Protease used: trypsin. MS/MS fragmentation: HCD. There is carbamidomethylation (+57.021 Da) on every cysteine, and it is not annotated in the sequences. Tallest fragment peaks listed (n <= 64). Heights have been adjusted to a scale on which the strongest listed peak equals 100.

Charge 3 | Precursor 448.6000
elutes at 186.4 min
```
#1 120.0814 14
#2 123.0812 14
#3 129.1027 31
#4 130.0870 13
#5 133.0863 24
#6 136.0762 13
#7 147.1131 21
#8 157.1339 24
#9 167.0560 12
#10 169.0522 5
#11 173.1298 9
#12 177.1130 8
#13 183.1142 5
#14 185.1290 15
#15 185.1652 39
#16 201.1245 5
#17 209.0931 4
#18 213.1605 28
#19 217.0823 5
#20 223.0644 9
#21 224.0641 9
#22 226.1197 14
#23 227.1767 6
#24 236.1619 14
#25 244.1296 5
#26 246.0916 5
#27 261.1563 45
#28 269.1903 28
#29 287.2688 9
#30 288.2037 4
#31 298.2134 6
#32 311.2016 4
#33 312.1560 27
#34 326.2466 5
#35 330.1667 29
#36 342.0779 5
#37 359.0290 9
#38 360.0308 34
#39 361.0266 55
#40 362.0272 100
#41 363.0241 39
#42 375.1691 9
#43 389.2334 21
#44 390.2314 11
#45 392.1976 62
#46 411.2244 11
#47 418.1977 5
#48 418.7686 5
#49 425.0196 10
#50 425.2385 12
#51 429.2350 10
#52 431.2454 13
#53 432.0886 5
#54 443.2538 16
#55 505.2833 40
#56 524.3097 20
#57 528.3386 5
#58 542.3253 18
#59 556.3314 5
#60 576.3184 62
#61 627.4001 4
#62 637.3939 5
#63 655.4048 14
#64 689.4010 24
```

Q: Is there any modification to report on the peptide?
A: No, there is none to report.

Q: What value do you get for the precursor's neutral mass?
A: Taking the proton mass 1.00728 off the m/z and then multiplying by 3 gives 1342.778 Da.

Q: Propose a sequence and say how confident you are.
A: LVLSELLAIMNK
Confidence: probable, 90%

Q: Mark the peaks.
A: 129.1027 = y1-H2O | 130.0870 = y1-NH3 | 147.1131 = y1 | 185.1652 = a2 | 213.1605 = b2 | 244.1296 = y2-NH3 | 261.1563 = y2 | 298.2134 = int. LLA | 312.1560 = int. LSE-H2O | 326.2466 = b3 | 330.1667 = int. LSE | 375.1691 = y3-NH3 | 392.1976 = y3 | 429.2350 = int. VLSE | 443.2538 = int. LSEL | 505.2833 = y4 | 524.3097 = b5-H2O | 542.3253 = b5 | 576.3184 = y5 | 637.3939 = b6-H2O | 655.4048 = b6 | 689.4010 = y6